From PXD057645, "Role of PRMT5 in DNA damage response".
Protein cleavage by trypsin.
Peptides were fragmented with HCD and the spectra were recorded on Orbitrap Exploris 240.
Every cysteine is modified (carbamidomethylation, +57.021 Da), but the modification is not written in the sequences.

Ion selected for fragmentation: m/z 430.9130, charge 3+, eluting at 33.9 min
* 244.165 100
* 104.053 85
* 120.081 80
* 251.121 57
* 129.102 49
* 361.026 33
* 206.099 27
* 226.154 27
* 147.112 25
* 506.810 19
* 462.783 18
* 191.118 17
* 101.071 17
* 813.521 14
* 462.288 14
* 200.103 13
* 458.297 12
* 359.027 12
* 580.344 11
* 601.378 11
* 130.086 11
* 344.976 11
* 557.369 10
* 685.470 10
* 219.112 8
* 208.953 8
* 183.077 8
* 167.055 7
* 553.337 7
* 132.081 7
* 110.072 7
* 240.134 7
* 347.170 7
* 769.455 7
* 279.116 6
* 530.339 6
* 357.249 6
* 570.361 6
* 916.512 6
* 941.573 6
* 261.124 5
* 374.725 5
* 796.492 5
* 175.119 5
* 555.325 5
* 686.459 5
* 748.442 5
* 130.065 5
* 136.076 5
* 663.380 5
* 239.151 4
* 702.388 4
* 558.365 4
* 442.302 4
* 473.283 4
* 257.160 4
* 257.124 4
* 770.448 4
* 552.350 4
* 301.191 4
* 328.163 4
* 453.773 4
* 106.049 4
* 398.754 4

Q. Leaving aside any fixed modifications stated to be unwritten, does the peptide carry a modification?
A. No, nothing to report.

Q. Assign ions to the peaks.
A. {"147.112": "y1 +K", "244.165": "y2 +P", "357.249": "y3 +L", "458.297": "y4 +T", "557.369": "y5 +V", "813.521": "y7 +QK", "941.573": "y8 +Q", "506.810": "y9++ +A", "580.344": "y10++ +F", "279.116": "b2 +MF", "129.102": "y1-H2O", "130.086": "y1-NH3", "226.154": "y2-H2O", "796.492": "y7-NH3", "398.754": "y7-NH3++", "462.288": "y8-H2O++", "462.783": "y8-NH3++", "251.121": "a2", "191.118": "internal FA-CO", "200.103": "internal AQ", "219.112": "internal FA", "257.124": "internal QQ", "257.160": "internal QK", "328.163": "internal AQQ", "347.170": "internal FAQ", "442.302": "internal KVTL", "101.071": "Imm-Q", "104.053": "Imm-M", "120.081": "Imm-F"}

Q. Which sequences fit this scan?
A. MFAQQKVTLPK, 99%

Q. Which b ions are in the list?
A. b2.